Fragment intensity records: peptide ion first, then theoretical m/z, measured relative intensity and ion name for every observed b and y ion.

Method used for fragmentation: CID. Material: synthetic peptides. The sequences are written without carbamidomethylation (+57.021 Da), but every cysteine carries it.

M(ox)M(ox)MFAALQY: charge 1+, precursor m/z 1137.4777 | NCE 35
990.442		1 = y(8)
956.404		100 = b(8)
843.407		4 = y(7)
828.345		99 = b(7)
715.261		37 = b(6)
712.366		9 = y(6)
644.224		19 = b(5)
573.187		5 = b(4)
565.298		2 = y(5)
494.261		1 = y(4)
426.119		4 = b(3)

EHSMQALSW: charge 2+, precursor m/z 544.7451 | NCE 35
884.393		57 = b(8)
797.361		100 = b(7)
684.277		11 = b(6)
613.240		9 = b(5)
604.309		2 = y(5)
485.181		3 = b(4)
480.224		1 = y(8)²⁺
476.250		8 = y(4)
442.700		8 = b(8)²⁺
405.213		7 = y(3)
399.184		2 = b(7)²⁺
354.141		1 = b(3)
292.129		88 = y(2)
267.109		2 = b(2)
205.097		36 = y(1)

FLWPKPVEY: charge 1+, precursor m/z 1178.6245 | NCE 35
1031.556		1 = y(8)
997.551		21 = b(8)
918.472		38 = y(7)
868.508		9 = b(7)
769.440		1 = b(6)
732.393		100 = y(6)
672.387		3 = b(5)
635.340		11 = y(5)
544.292		3 = b(4)
507.245		34 = y(4)
447.239		1 = b(3)

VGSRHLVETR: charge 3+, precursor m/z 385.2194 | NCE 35
650.373		3 = b(6)
617.362		4 = y(5)
537.289		17 = b(5)
527.791		100 = y(9)²⁺
504.278		30 = y(4)
499.281		24 = y(8)²⁺
490.270		4 = b(9)²⁺
455.764		2 = y(7)²⁺
439.746		9 = b(8)²⁺
405.209		30 = y(3)
400.230		1 = b(4)
377.714		1 = y(6)²⁺
375.224		17 = b(7)²⁺
325.690		35 = b(6)²⁺
309.184		7 = y(5)²⁺
276.167		11 = y(2)
269.148		7 = b(5)²⁺
252.642		1 = y(4)²⁺
175.119		2 = y(1)
157.097		2 = b(2)

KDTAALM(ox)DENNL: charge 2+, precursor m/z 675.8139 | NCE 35
1222.526		1 = y(11)
1219.526		2 = b(11)
1107.499		5 = y(10)
1105.483		27 = b(10)
1006.451		9 = y(9)
991.440		29 = b(9)
935.414		36 = y(8)
864.377		63 = y(7)
862.398		19 = b(8)
751.293		70 = y(6)
747.371		77 = b(7)
610.267		91 = b(11)²⁺
604.257		36 = y(5)
600.335		100 = b(6)
553.245		12 = b(10)²⁺
496.224		1 = b(9)²⁺
489.230		4 = y(4)
487.251		66 = b(5)
416.214		23 = b(4)
360.188		8 = y(3)
345.177		5 = b(3)
246.145		7 = y(2)
244.129		11 = b(2)